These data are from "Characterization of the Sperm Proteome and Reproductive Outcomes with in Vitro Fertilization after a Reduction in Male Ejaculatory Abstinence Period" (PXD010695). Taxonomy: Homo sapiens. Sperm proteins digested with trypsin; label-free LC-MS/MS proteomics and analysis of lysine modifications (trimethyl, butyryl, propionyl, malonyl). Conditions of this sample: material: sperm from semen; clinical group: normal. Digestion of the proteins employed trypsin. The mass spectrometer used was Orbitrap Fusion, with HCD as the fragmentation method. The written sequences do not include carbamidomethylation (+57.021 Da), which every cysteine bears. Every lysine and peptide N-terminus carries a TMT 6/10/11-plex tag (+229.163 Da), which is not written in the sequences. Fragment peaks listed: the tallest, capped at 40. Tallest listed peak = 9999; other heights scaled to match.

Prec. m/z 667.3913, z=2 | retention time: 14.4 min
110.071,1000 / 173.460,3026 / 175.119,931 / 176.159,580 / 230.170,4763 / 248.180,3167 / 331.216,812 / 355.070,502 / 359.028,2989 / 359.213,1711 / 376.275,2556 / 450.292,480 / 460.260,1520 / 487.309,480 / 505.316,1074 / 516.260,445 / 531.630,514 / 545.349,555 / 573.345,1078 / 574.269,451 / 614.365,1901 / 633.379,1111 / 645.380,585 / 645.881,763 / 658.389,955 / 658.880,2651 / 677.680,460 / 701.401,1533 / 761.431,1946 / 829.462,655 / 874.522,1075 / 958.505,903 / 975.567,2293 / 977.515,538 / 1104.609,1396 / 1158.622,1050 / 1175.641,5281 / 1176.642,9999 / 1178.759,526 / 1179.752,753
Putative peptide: ETIQQEK - 99%
PTMs: only the fixed ones
Elemental formula: C52[13C]8H102N12[15N]2O19
Calculated monoisotopic mass: 1332.7655 Da
Protein's organism: Homo sapiens
Measured neutral mass: 1332.768 Da
Order taken from the database: none
Ion assignments: intact tag (230.170), a1 (331.216), b1 (359.213), y1 (376.275), b2 (460.260), y2-H2O (487.309), y2 (505.316), a3 (545.349), b3 (573.345), y3 (633.379), prec-H2O++ (658.389), prec-NH3++ (658.880), b4 (701.401), y4 (761.431), b5 (829.462), y5 (874.522), b6 (958.505), y6 (975.567)